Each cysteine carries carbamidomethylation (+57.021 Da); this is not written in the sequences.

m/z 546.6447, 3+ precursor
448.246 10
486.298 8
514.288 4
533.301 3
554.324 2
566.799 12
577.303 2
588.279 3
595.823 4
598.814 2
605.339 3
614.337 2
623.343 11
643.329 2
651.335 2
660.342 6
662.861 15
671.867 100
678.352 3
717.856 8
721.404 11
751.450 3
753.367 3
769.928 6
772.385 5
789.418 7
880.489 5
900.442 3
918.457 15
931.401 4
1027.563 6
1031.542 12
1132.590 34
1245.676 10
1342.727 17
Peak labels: [(448.25, "y11^3+"), (533.30, "y4"), (554.32, "int(PLTLE)"), (566.80, "y9^2+"), (614.34, "y10-18^2+"), (623.34, "y10^2+"), (662.86, "y11-18^2+"), (671.87, "y11^2+"), (721.40, "y12^2+"), (769.93, "y13^2+"), (772.39, "y6-17"), (789.42, "y6"), (900.44, "y7-18"), (918.46, "y7"), (1031.54, "y8"), (1132.59, "y9"), (1245.68, "y10"), (1342.73, "y11")]
First choice: VPVPLTLEQQEKEK
Match confidence: 0.99
Mods: none | Chemical formula: C73H124N18O24 | Calculated mass: 1636.9036 Da | Matched intensity: 80% | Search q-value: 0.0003 | Residues the ladder does not order: E11-K14

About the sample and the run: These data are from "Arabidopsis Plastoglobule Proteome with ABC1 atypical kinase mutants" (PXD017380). The sample was prepared from Arabidopsis thaliana. Experimental condition: strain: Col-0; time: 2.5 weeks growth; medium: soil, 16 hour photoperiod. enzyme=trypsin. Data acquired on Q Exactive.